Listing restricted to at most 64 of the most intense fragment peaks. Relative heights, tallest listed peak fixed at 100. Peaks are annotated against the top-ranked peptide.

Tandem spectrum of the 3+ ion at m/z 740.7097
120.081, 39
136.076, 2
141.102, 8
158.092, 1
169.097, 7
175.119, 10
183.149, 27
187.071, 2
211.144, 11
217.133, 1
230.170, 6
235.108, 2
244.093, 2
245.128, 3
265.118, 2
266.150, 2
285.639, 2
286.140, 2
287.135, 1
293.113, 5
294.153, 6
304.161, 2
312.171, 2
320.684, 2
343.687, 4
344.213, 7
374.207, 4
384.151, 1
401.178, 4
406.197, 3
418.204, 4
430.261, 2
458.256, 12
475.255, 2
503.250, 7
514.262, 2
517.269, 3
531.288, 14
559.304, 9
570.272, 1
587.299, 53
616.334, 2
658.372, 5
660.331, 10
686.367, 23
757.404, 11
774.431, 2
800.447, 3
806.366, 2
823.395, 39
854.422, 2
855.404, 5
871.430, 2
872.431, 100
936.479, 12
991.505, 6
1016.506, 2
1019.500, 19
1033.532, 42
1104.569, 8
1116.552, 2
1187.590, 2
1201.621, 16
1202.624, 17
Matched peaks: 175.119 is y1+ +R, 304.161 is y2+ +E, 418.204 is y3+ +N, 531.288 is y4+ +L, 266.150 is y4++, 660.331 is y5+ +E, 823.395 is y6+ +Y, 936.479 is y7+ +I, 1033.532 is y8+ +P, 517.269 is y8++, 1104.569 is y9+ +A, 1201.621 is y10+ +P, 344.213 is b1+ +(+229.16)-N, 458.256 is b2+ +N, 587.299 is b3+ +E, 686.367 is b4+ +V, 757.404 is b5+ +A, 872.431 is b6+ +D, 1019.500 is b7+ +F, 1116.552 is b8+ +P, 1187.590 is b9+ +A, 158.092 is y1-NH3+, 287.135 is y2-NH3+, 401.178 is y3-NH3+, 514.262 is y4-NH3+, 806.366 is y6-NH3+, 1016.506 is y8-NH3+, 570.272 is b3-NH3+, 854.422 is b6-H2O+, 855.404 is b6-NH3+, 430.261 is a2+, 559.304 is a3+, 658.372 is a4+, 991.505 is a7+, 141.102 is int. PA-CO, 169.097 is int. PA, 183.149 is int. PI-CO, 187.071 is int. AD, 211.144 is int. PI, 217.133 is int. FP-CO, 244.093 is int. NE, 245.128 is int. FP, 265.118 is int. YE-CO, 286.140 is int. VAD, 293.113 is int. YE, 374.207 is int. PIY, 406.197 is int. IYE, 503.250 is int. PIYE, 616.334 is int. PIYEL, 120.081 is F immonium, 136.076 is Y immonium, 230.170 is intact tag, 1202.624 is y10+ M+1
Best candidate: (+229.16)-NNEVADFPAPIYELNER
ID confidence: very high
Could also be: none
Formula: C96[13C]4H151N24[15N]O32; Calculated monoisotopic mass: 2219.1062 Da; Precursor error: +0.5 ppm; Intensity explained: 95%; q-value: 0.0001; Protein match: Chitinase-like protein Idgf4 (Idgf4, Q9W303); Protein positions: 254-270; Taxon: Drosophila melanogaster; Neutral mass: 2219.107 Da

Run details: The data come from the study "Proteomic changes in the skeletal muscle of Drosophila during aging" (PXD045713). Sample source (organism): Drosophila melanogaster. Conditions of this sample: run type: fraction series; strain: w1118; material: thorax (skeletal muscle), male; mixed conditions: age 1 week and 8 weeks; fraction: 6. Proteolysis: trypsin. The mass spectrometer used was Orbitrap Fusion, with HCD as the fragmentation method.